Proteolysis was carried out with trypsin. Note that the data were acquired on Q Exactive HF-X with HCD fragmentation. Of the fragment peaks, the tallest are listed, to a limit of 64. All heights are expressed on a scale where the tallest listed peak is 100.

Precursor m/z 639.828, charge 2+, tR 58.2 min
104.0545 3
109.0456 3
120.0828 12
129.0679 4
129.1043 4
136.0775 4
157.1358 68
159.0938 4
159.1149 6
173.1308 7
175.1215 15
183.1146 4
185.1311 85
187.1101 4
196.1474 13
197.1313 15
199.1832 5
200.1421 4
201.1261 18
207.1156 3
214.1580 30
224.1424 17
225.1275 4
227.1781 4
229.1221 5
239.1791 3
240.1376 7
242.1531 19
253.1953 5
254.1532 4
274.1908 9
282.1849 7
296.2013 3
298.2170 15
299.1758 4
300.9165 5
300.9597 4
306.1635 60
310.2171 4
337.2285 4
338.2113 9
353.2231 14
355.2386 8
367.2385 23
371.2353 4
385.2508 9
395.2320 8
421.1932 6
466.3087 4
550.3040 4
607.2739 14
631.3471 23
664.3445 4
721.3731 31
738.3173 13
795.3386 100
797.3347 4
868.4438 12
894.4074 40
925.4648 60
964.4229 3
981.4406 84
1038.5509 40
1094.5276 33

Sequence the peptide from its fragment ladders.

Precursor at m/z 639.828 and 2+, hence neutral mass 1277.641 Da.

y ions read from the C-terminal end; the starting point is water plus a proton (19.018):
y1 175.1215: +156.1037 = R
y2 306.1635: +131.0420 = M
y3 421.1932: +115.0297 = D
y4 607.2739: +186.0807 = W
y5 738.3173: +131.0434 = M
y6 795.3386: +57.0213 = G
y7 894.4074: +99.0688 = V
y8 981.4406: +87.0332 = S
y9 1094.5276: +113.0870 = L/I
Interval from the last y ion to the full peptide (MH+): 184.12 = possibly A + L/I

b ions, from the N-terminus, starting at a proton (1.007):
b2 185.1311: +184.1238 = possibly A + L/I
b3 298.2170: +113.0859 = L/I
b4 385.2508: +87.0338 = S

Partial sequence: [gap 184.1238]LSVGMWDMR. I and L are not distinguished.

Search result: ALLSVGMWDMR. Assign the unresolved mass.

184.1238 = AL (calculated 184.121)
Its calculated mass is 1277.626 Da, and the precursor gives 1277.641.

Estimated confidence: 99%
What each peak is:
M immonium 104.05
a2 157.14
W immonium 159.09
SV-CO internal 159.11
LS-CO internal 173.13
y1 175.12
LS-H2O internal 183.11
b2 185.13
SV internal 187.11
LL-CO internal 199.18
LS internal 201.13
LL internal 227.18
b3 298.22
y2 306.16
b4-H2O 367.24
b4 385.25
y3 421.19
b5-H2O 466.31
y4 607.27
y5 738.32
y6 795.34
y7 894.41
y8-NH3 964.42
y8 981.44
y9 1094.53